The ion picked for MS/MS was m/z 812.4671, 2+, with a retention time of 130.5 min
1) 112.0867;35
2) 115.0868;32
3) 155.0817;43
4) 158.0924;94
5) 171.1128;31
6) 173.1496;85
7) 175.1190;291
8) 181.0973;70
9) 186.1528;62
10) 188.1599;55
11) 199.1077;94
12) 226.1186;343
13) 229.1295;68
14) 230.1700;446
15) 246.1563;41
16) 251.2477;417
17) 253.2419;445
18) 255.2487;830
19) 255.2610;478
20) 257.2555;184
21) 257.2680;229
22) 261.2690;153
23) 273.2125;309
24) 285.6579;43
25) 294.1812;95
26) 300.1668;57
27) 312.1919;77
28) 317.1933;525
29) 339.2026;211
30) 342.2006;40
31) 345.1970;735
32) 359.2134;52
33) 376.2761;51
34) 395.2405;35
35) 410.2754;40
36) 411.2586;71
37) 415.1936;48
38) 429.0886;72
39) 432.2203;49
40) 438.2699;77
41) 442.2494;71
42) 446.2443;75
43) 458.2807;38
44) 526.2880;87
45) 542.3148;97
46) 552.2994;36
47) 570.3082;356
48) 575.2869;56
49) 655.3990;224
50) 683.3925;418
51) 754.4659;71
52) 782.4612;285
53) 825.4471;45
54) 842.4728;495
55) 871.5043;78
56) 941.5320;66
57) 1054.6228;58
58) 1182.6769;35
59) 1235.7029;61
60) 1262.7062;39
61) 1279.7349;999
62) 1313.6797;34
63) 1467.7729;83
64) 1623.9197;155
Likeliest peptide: (tmt)-DPQLVPTLVDAAR 99%
Mods: a TMT 6/10/11-plex tag on the N-terminus
Calculated monoisotopic mass: 1622.9195 Da
Backbone bonds with an ion: 9 of 12
Measured neutral mass: 1622.920 Da
Annotation: imm(R-NH3) at 112.09 | y1-NH3 at 158.09 | internal-PT-CO at 171.11 | y1 at 175.12 | internal-PT-H2O at 181.10 | internal-PT at 199.11 | internal-PQ at 226.12 | y2-NH3 at 229.13 | tag ion at 230.17 | y2 at 246.16 | internal-PTL-H2O at 294.18 | y3-NH3 at 300.17 | internal-PTL at 312.19 | y3 at 317.19 | internal-PQL at 339.20 | b1 at 345.20 | internal-LVPT at 411.26 | y4-NH3 at 415.19 | y4 at 432.22 | internal-PQLV at 438.27 | b2 at 442.25 | internal-PTLVD at 526.29 | a3 at 542.31 | b3-H2O at 552.30 | b3 at 570.31 | a4 at 655.40 | b4 at 683.39 | a5 at 754.47 | b5 at 782.46 | y8-NH3 at 825.45 | y8 at 842.47 | y10 at 1054.62 | y11 at 1182.68 | y12-NH3 at 1262.71 | y12 at 1279.73 | precursor at 1623.92

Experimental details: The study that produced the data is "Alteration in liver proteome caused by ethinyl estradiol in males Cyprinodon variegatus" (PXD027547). The sample under study is from Cyprinodon variegatus. Recorded for this sample: run type: fraction series; material: liver; sex: male; TMT mix: 5 ethinyl estradiol 100 ng/L pools and 5 solvent control (DMSO) pools; time: 7 days exposure. Digestion of the proteins employed trypsin. Acquisition was done on LTQ Orbitrap Elite.